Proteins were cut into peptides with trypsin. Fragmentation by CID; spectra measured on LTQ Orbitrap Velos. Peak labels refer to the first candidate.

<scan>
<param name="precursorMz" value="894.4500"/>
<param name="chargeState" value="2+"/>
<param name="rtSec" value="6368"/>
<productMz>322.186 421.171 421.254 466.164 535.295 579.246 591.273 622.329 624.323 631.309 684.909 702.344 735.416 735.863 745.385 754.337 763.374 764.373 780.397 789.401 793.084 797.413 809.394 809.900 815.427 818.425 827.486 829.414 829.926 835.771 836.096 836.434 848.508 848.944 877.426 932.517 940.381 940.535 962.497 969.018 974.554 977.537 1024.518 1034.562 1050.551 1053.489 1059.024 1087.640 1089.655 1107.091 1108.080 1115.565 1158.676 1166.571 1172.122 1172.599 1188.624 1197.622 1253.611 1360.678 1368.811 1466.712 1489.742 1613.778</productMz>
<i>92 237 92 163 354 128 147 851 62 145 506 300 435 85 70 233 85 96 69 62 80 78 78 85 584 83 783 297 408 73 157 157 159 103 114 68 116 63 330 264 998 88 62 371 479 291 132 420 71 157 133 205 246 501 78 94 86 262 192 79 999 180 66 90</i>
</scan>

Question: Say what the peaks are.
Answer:
ion	m/z
y2 +FR	322.186
y3 +V	421.254
y4 +N	535.295
y5 +S	622.329
y6 +L	735.416
y7 +I	848.508
y8 +E	977.537
y9 +G	1034.562
y10 +Y	1197.622
y11 +Y	1360.678
y12 +E	1489.742
y13 2+ +Q	809.394
b5	591.273
b6 +Y	754.337
b9 +GEI	1053.489
b10 +L	1166.571
b11 +S	1253.611
b13 +NV	1466.712
b14 +F	1613.778
int QEY	421.171
y13 2+ isotope	809.900

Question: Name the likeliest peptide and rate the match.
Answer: GLQEYYGEILSNVFR
Estimated confidence: 99%